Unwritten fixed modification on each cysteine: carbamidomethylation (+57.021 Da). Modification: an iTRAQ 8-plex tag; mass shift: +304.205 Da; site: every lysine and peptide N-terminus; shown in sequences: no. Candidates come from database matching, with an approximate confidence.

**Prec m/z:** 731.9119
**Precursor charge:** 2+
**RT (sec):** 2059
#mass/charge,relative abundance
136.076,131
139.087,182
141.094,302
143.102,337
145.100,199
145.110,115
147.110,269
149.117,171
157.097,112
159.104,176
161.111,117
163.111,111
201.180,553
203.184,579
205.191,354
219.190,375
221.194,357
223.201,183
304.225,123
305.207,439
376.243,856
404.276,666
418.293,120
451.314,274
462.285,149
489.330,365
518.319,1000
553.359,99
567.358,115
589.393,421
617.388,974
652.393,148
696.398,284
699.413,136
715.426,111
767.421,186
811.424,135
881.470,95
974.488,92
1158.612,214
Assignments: 451.314: y1+ +K, 696.398: y3+ +NM, 811.424: y4+ +N[+0.9840], 974.488: y5+ +Y, 376.243: b1+ +A, 489.330: b2+ +I, 652.393: b3+ +Y, 767.421: b4+ +N[+0.9840], 881.470: b5+ +N, 136.076: Imm-Y
Match: AIYN[+0.9840]NMK (very strong, 99%)
Mods: deamidation on N4
Monoisotopic mass: 1461.8111 Da
Backbone bonds with an ion: 6 of 6
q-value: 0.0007
Observed mass: 1461.809 Da

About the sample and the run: The sample was sourced from Sus scrofa domesticus. The sample: run type: fraction series; strain: Duroc x Landrace x Large White crossbred; material: longissimus dorsi skeletal muscle; multiplexed diets: control (1.31% lysine), lysine deficiency (0.83% lysine), lysine rescue, pooled reference; fraction: 10. The enzyme used for digestion was trypsin. Mass spectrometer: Orbitrap Fusion. Fragmentation method: HCD.